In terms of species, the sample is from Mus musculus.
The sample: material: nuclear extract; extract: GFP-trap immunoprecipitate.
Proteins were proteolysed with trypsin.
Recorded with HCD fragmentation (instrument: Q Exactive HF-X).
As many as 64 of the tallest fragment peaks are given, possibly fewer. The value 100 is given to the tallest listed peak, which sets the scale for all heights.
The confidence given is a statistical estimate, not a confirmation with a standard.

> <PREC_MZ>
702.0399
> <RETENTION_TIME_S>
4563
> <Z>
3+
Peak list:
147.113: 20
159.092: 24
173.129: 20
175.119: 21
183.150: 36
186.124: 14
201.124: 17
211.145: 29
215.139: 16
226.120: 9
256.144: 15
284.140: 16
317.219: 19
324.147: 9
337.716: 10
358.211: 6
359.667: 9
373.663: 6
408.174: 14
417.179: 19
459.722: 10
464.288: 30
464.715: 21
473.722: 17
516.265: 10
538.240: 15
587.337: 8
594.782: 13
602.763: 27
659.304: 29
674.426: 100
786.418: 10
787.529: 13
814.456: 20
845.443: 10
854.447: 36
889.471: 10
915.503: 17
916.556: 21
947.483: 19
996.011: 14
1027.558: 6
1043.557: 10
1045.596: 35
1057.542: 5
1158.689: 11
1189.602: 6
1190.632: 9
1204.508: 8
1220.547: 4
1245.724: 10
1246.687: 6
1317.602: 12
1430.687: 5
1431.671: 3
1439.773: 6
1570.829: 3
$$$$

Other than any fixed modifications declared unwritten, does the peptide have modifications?
No, nothing to report.

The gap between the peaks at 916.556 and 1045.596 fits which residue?
Spacing 129.040 -> glutamate (E), residue mass 129.043.

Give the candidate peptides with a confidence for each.
IPWHMGHSIEEIPIFGLK
Probability correct: 0.99

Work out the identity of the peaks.
147.113  y1
317.219  y3
464.288  y4
674.426  y6
337.716  y6++
916.556  y8
1045.596  y9
1158.689  y10
1245.724  y11
1439.773  y13
1570.829  y14
854.447  y15++
947.483  y16++
996.011  y17++
211.145  b2
473.722  b8++
594.782  b10++
1317.602  b11
659.304  b11++
1430.687  b12
845.443  y15-H2O++
516.265  b4-H2O
464.715  b8-H2O++
183.150  a2
173.129  SI-CO internal
201.124  SI internal
256.144  PW-CO internal
284.140  PW internal
324.147  WH internal
358.211  PIF internal
159.092  immonium W

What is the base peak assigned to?
The ion at m/z 674.426 is y6, corresponding to the last 6 residues (PIFGLK), charge 1+.

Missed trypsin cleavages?
Missed sites: 0.